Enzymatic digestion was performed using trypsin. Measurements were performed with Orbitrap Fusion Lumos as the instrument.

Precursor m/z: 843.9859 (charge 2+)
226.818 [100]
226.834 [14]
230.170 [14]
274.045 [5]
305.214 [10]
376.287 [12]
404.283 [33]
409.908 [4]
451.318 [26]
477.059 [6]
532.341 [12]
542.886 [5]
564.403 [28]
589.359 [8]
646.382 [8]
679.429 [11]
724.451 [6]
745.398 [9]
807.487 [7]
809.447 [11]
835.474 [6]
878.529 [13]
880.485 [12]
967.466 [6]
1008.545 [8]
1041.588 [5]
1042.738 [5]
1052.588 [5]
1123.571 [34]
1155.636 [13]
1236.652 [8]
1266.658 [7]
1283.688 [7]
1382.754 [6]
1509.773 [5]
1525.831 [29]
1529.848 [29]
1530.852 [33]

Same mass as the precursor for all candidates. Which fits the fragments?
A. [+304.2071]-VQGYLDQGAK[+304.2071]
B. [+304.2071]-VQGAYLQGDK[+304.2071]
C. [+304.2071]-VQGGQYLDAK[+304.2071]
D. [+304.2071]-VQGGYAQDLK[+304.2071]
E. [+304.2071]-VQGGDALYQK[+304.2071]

The answer is D, [+304.2071]-VQGGYAQDLK[+304.2071]. Count the b and y ions that match: 7 for A, 7 for B, 9 for C, 17 for D and 9 for E.

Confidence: 0.99
Fragment matches:
451.318 → y1+
564.403 → y2+
679.429 → y3+
807.487 → y4+
878.529 → y5+
1041.588 → y6+
1155.636 → y8+
1283.688 → y9+
404.283 → b1+
532.341 → b2+
589.359 → b3+
646.382 → b4+
809.447 → b5+
880.485 → b6+
1008.545 → b7+
1123.571 → b8+
1236.652 → b9+
1266.658 → y9-NH3+
376.287 → a1+
835.474 → precursor-NH3++
305.214 → intact tag